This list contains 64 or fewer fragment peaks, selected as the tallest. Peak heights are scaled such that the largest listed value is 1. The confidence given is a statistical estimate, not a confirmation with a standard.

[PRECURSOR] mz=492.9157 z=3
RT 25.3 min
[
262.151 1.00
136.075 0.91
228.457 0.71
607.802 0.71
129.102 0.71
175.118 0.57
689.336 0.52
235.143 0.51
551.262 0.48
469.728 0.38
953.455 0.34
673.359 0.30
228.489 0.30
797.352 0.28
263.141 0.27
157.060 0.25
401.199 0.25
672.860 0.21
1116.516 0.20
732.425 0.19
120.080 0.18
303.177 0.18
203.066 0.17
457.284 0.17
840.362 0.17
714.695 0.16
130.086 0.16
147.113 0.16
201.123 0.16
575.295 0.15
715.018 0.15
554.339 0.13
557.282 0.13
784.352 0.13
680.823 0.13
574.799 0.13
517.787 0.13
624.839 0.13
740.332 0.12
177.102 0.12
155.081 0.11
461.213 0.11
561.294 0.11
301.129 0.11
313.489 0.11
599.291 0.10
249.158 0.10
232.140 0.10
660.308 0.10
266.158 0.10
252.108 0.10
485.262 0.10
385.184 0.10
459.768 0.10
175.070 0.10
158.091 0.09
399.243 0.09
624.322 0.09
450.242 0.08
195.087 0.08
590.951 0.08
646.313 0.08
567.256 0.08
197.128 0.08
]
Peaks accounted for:
175.118 y1 +R
262.151 y2 +S
401.199 y7^2
469.728 y8^2 +H
551.262 y9^2 +Y
607.802 y10^2 +L
689.336 y11^2 +Y
263.141 b2 +VY
158.091 y1-NH3
461.213 y8-NH3^2
680.823 y11-NH3^2
599.291 b10-H2O^2
235.143 a2
155.081 int GP
175.070 int DS-CO
195.087 int HG
203.066 int DS
301.129 int YH
136.075 imm. Y
Sequence: VYLYHGPNRDSR, very strong, 99%
Modifications: none
Elemental formula: C65H97N21O19
Protein match: Transcription termination factor 2 (TTF2, Q9UNY4)
Precursor neutral mass: 1475.725 Da

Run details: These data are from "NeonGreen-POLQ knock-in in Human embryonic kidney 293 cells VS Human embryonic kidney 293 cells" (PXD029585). Sample from Homo sapiens. Sample details: strain: HEK-293T; material: nuclear extract; extract: mNeonGreen-Trap immunoprecipitation. The proteins had been digested by trypsin. Spectra from Orbitrap Exploris 480, fragmentation method HCD.